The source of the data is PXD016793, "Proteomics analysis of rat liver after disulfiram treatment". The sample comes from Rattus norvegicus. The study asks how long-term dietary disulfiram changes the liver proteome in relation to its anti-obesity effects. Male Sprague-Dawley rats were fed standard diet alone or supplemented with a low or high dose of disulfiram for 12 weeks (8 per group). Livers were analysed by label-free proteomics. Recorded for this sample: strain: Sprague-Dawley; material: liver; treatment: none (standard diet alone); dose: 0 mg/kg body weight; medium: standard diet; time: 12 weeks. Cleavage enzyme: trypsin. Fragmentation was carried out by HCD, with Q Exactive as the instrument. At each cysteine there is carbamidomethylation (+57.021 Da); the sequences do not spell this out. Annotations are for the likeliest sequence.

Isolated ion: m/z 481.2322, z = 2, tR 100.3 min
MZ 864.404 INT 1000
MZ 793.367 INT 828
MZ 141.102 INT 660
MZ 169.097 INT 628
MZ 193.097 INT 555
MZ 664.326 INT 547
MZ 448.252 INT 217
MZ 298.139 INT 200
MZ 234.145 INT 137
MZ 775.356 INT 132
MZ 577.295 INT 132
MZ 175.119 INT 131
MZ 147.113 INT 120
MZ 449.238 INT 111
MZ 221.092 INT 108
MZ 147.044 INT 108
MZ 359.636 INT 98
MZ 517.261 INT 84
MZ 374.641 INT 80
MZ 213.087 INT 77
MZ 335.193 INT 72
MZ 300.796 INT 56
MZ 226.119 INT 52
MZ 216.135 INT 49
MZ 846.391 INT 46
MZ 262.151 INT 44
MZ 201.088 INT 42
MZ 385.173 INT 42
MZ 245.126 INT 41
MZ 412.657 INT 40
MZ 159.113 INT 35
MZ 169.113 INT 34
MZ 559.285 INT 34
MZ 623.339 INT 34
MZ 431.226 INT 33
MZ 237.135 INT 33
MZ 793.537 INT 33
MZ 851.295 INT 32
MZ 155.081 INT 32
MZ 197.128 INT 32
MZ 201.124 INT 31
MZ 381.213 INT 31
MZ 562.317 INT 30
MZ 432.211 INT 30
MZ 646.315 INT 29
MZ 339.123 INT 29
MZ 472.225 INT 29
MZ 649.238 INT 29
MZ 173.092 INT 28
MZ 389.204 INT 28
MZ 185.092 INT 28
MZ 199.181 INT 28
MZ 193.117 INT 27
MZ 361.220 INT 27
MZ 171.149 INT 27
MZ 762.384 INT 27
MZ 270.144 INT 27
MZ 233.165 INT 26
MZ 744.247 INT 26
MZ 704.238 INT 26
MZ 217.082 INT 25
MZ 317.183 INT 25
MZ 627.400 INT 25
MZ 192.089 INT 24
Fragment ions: 175.12 [y_1] | 262.15 [y_2] | 361.22 [y_3] | 448.25 [y_4] | 577.30 [y_5] | 664.33 [y_6] | 793.37 [y_7] | 864.40 [y_8] | 169.10 [b_2] | 298.14 [b_3] | 385.17 [b_4] | 245.13 [y_2-NH3] | 431.23 [y_4-NH3] | 559.29 [y_5-H2O] | 646.32 [y_6-H2O] | 775.36 [y_7-H2O] | 846.39 [y_8-H2O] | 141.10 [a_2] | 270.14 [a_3] | 472.23 [prec-H2O++] | 173.09 [int(AE-CO)] | 201.09 [int(AE)] | 217.08 [int(ES)]
ID: PAESESVSR - 99%
Formula: C38H64N12O17
Bonds covered: 8 of 8
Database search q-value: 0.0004
Protein: Fatty acid synthase (Fasn, P12785)
Residues: 977-985
Organism: Rattus norvegicus
Measured neutral mass: 960.450 Da
Stretches of unproven order: none